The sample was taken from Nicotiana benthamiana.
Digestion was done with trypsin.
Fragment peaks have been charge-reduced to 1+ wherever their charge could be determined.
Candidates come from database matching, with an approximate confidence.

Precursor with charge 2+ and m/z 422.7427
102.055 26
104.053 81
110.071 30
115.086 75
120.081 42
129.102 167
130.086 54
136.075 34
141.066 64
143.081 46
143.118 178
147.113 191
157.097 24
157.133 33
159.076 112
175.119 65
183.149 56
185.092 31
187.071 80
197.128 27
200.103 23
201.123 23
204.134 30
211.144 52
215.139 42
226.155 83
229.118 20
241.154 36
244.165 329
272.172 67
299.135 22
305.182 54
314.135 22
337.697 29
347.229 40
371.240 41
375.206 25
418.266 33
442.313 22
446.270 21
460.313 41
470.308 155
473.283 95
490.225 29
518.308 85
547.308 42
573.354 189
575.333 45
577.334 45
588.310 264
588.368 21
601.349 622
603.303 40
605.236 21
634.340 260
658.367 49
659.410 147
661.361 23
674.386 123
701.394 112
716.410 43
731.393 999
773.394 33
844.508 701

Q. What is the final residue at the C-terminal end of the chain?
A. Residue: lysine (K).

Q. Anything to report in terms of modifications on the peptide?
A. No reportable modification.

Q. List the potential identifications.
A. LPSEITGK 99%

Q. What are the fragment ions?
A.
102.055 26 Imm-E
104.053 81 none
110.071 30 none
115.086 75 none
120.081 42 none
129.102 167 y1-18
130.086 54 y1-17
136.075 34 none
141.066 64 none
143.081 46 none
143.118 178 none
147.113 191 y1
157.097 24 none
157.133 33 none
159.076 112 none
175.119 65 none
183.149 56 a2
185.092 31 none
187.071 80 none
197.128 27 none
200.103 23 none
201.123 23 y4-17(2+)
204.134 30 y2
211.144 52 b2
215.139 42 none
226.155 83 none
229.118 20 none
241.154 36 none
244.165 329 none
272.172 67 none
299.135 22 none
305.182 54 y3
314.135 22 internal PSE
337.697 29 none
347.229 40 none
371.240 41 none
375.206 25 none
418.266 33 y4
442.313 22 none
446.270 21 none
460.313 41 none
470.308 155 none
473.283 95 none
490.225 29 none
518.308 85 none
547.308 42 y5
573.354 189 none
575.333 45 none
577.334 45 none
588.310 264 none
588.368 21 none
601.349 622 none
603.303 40 none
605.236 21 none
634.340 260 y6
658.367 49 none
659.410 147 none
661.361 23 none
674.386 123 none
701.394 112 none
716.410 43 none
731.393 999 y7
773.394 33 none
844.508 701 none

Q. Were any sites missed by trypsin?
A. No missed cleavages.

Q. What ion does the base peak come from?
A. For m/z 731.393, the assignment is y7: the last 7 residues (PSEITGK), charge 1+.

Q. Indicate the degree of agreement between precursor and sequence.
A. Theoretical m/z = 422.7424, thus error = +0.8 ppm.